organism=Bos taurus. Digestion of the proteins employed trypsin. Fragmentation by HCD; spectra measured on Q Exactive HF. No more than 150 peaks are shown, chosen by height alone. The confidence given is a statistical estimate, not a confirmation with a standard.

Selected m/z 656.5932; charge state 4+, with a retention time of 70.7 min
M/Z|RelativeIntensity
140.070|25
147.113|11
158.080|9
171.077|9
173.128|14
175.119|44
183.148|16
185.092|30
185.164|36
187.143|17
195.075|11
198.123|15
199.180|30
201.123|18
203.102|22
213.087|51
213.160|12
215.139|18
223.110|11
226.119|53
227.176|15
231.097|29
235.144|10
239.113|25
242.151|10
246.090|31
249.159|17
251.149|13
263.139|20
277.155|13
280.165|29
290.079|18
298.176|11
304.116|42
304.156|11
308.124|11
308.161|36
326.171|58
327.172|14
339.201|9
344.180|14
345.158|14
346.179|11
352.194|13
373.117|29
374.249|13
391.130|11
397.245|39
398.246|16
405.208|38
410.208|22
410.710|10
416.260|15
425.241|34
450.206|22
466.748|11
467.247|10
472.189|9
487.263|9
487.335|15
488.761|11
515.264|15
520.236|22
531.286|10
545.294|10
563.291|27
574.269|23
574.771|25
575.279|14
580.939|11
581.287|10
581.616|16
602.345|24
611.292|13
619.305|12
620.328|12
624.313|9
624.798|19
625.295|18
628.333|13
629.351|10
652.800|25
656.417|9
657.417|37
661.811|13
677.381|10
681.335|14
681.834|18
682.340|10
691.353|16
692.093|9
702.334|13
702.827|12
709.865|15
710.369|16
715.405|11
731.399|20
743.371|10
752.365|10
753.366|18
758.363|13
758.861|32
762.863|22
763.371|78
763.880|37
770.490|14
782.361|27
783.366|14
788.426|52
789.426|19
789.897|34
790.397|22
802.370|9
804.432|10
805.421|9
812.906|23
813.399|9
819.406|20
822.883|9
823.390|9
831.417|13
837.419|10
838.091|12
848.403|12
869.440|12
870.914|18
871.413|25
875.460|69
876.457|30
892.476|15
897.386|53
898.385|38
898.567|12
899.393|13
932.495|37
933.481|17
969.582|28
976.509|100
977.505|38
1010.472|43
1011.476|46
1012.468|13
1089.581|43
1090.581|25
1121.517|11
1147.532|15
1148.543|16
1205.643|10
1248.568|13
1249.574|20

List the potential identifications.
#1 IPQSHIQQIC(+57.02)ETVLTSGEDLARK - 98%

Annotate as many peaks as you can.
y_1 (147.113), a_2 (183.148), y_9³⁺ (326.171), b_3 (339.201), int(C(+57.02)ET-H2O) (373.117), y_3 (374.249), int(C(+57.02)ET) (391.130), int(PQSH) (450.206), b_8²⁺ (466.748), b_8²⁺ isotope (467.247), y_4 (487.335), y_9²⁺ (488.761), y_10²⁺ (545.294), b_5 (563.291), int(PQSHIQ) (691.353), y_13²⁺ (709.865), y_13²⁺ isotope (710.369), y_6 (731.399), y_7 (788.426), y_7 isotope (789.426), y_14²⁺ (789.897), y_14²⁺ isotope (790.397), b_7 (804.432), y_22³⁺ (837.419), y_8 (875.460), y_8 isotope (876.457), b_8 (932.495), y_9 (976.509), y_9 isotope (977.505), y_10 (1089.581), y_10 isotope (1090.581)
Apparently also in the isolation window: ETLVYLTHLDYVDTER (3+), giving y_1 (175.119), b_2 (231.097), b_3 (344.180), y_3 (405.208), y_4 (520.236), y_5 (619.305), y_8 (1010.472), y_9 (1147.532)